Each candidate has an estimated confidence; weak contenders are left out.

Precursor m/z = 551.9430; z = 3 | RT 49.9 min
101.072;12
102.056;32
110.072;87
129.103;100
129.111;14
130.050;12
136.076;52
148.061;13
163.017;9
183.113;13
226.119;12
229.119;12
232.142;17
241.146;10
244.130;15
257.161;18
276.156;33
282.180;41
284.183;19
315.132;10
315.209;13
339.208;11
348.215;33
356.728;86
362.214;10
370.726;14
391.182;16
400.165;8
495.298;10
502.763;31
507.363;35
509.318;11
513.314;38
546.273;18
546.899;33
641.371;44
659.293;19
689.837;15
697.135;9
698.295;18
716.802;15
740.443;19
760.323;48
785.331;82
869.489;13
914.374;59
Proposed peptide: RKLDQVESGSYDKE (0.99)
Mods: none | Formula: C69H112N20O27 | Calculated monoisotopic mass: 1652.8006 Da | Mass error: +4.0 ppm | Matched intensity: 46% | Protein: Coiled-coil domain-containing protein 186 (CCDC186, Q7Z3E2)
Fragment assignments: y1 +E at 148.06, y2 +K at 276.16, y3 +D at 391.18, y6 +GSY at 698.30, y7 +S at 785.33, y8 +E at 914.37, b4 at 513.31, b4++ at 257.16, b5 +Q at 641.37, b6 +V at 740.44, b6++ at 370.73, b7 +E at 869.49, b12++ at 689.84, y1-H2O at 130.05, b4-H2O at 495.30, b6-NH3++ at 362.21, a1 at 129.11, precursor-NH3+++ at 546.27, internal LD at 229.12, internal DK at 244.13, Imm-Q at 101.07, Imm-E at 102.06, Imm-Y at 136.08

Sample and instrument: The sample was taken from Homo sapiens. Sample details: material: cultured cells; method: SILAC triplex (light, medium, heavy), Q Exactive HCD DDA; mixed cell types: embryonic stem cells, embryonic stem cell-derived MSC, bone marrow-derived MSC; extract: cytosolic protein fraction; fraction: 3. Method used for fragmentation: HCD.